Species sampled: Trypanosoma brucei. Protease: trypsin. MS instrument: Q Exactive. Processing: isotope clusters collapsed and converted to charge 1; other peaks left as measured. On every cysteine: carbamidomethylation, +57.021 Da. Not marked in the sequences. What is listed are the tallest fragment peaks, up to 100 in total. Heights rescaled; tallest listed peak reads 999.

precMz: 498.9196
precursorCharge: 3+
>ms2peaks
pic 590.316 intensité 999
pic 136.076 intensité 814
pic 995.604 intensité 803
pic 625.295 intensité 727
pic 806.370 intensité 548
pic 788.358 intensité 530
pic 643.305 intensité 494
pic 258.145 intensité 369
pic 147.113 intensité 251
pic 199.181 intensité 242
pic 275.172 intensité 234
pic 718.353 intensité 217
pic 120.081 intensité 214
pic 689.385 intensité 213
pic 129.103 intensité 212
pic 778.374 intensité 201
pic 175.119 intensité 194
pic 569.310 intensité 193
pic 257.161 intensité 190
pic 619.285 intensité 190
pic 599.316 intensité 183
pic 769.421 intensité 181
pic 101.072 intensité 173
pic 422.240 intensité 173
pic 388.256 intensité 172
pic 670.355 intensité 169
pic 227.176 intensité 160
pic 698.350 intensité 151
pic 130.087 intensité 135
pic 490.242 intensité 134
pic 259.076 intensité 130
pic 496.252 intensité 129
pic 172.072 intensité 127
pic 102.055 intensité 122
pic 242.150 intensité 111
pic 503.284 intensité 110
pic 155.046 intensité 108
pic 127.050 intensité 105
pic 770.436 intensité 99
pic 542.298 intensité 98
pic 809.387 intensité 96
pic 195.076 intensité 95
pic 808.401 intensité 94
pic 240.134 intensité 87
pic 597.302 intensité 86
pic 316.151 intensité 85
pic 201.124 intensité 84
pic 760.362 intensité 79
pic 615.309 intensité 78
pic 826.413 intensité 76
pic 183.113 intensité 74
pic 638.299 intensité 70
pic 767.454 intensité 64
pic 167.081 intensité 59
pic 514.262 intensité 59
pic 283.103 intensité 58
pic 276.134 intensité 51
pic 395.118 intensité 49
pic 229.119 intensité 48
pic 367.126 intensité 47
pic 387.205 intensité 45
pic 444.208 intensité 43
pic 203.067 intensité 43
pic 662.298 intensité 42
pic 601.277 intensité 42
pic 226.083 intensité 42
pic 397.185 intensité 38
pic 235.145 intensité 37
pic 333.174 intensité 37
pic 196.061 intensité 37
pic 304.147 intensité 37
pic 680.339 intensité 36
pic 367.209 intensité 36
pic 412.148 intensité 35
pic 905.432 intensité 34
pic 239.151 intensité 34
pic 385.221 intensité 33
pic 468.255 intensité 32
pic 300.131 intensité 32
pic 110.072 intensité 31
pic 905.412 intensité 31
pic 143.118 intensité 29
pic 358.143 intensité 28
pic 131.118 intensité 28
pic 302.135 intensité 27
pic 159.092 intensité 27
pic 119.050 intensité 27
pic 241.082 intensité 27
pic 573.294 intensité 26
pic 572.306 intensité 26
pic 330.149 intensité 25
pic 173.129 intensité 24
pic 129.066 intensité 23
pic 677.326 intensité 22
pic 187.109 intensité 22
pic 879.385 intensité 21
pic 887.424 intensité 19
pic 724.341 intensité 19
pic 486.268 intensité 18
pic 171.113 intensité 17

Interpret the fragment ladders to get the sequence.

The precursor sits at m/z 498.9196 with charge 3+, so the neutral mass is 1493.737 Da.

y series from the C-terminal end, starting value H2O + H+ (19.018):
y1 147.113: +128.095 = K
y2 275.172: +128.059 = Q
y3 388.256: +113.084 = L/I
y4 503.284: +115.028 = D
y5 590.316: +87.032 = S
y6 689.385: +99.069 = V
Between the last y ion and the whole peptide (MH+): 805.36 = unidentified residues

Series: b; read from: N-terminus; start: a proton (1.007):
b2 229.119: +228.112 = perhaps D + L/I, or E + V, or M + P (order unknown)
b3 385.221: +156.102 = R
b4 514.262: +129.041 = E
b5 643.305: +129.043 = perhaps E
b6 806.370: +163.065 = Y
b7 905.432: +99.062 = V

What the steps support is [228.112 Da]RE[129.043 Da]YVSDLQK; they leave the rest open. L stands for leucine or isoleucine, which have the same mass.

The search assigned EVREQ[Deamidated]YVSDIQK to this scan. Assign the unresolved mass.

The gap of 228.112 is EV, calculated 228.111.
The gap of 129.043 is Q[Deamidated], calculated 129.043.
Whole peptide: calculated 1493.736 Da, measured 1493.737.

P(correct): 0.99
Matched peaks:
590.316,y5
136.076,immonium Y
625.295,b5-H2O
806.370,b6
788.358,b6-H2O
643.305,b5
258.145,y2-NH3
147.113,y1
275.172,y2
689.385,y6
129.103,y1-H2O
778.374,a6
257.161,y2-H2O
101.072,immonium Q
388.256,y3
130.087,y1-NH3
496.252,b4-H2O
102.055,a1
242.150,int. IQ
503.284,y4
316.151,int. SDI
201.124,a2
615.309,a5
514.262,b4
229.119,b2
444.208,int. SDIQ
203.067,int. SD
367.209,b3-H2O
905.432,b7
385.221,b3
302.135,int. VSD
573.294,y5-NH3
572.306,y5-H2O
187.109,int. VS
887.424,b7-H2O
486.268,a4